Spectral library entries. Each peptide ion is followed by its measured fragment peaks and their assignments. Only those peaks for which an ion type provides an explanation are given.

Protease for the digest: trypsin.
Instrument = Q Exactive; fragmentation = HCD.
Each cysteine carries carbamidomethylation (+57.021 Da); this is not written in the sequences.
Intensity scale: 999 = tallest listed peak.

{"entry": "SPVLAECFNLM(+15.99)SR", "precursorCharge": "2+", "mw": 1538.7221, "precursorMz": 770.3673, "mz": [120.081,157.097,169.133,175.119,185.092,185.164,197.128,213.159,262.152,266.149,284.161,310.212,369.251,397.245,468.281,522.267,597.316,719.378,783.376,879.417,943.412,1072.452,1079.494,1143.490,1192.573,1256.573], "intensity": [933,366,227,652,711,149,239,157,75,174,999,136,247,430,172,147,99,133,180,240,383,531,585,925,303,412], "ann": ["imm(F)","a2","internal-PV-CO","y1","b2","internal-VL-CO","internal-PV","internal-VL","y2","b3-H2O","b3","internal-PVL","a4","b4","b5","y4","b6","y6-CH4SO","y6","y7-CH4SO","y7","y8","y9-CH4SO","y9","y10-CH4SO","y10"]}
Certainty: 99%